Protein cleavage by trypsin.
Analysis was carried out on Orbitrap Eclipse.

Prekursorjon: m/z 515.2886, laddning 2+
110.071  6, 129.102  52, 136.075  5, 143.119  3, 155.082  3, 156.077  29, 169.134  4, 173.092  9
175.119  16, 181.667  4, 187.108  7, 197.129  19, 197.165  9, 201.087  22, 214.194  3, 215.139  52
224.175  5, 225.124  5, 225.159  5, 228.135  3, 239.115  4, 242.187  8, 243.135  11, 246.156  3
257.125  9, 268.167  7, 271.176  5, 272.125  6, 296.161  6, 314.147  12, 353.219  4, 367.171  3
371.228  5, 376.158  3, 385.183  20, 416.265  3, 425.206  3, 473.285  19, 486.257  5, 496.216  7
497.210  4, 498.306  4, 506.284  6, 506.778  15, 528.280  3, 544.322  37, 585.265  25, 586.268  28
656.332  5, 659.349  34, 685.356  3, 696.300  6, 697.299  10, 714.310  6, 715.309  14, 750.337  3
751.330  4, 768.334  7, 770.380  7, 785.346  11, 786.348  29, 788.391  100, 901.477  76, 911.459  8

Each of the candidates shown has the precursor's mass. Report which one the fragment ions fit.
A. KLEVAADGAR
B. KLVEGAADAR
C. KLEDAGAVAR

Candidate C. The matched b and y ions number 8 for A, 5 for B and 12 for C.

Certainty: 99%
Peaks accounted for: 175.119 (y1) | 214.194 (a2) | 215.139 (int. LE-CO) | 224.175 (b2-H2O) | 225.124 (int. LE-H2O) | 225.159 (b2-NH3) | 228.135 (int. GAV) | 242.187 (b2) | 243.135 (int. LE) | 246.156 (y2) | 353.219 (b3-H2O) | 371.228 (b3) | 416.265 (y4) | 473.285 (y5) | 486.257 (b4) | 506.284 (p-H2O++) | 506.778 (p-NH3++) | 544.322 (y6) | 659.349 (y7) | 685.356 (b7) | 770.380 (y8-H2O) | 788.391 (y8) | 901.477 (y9)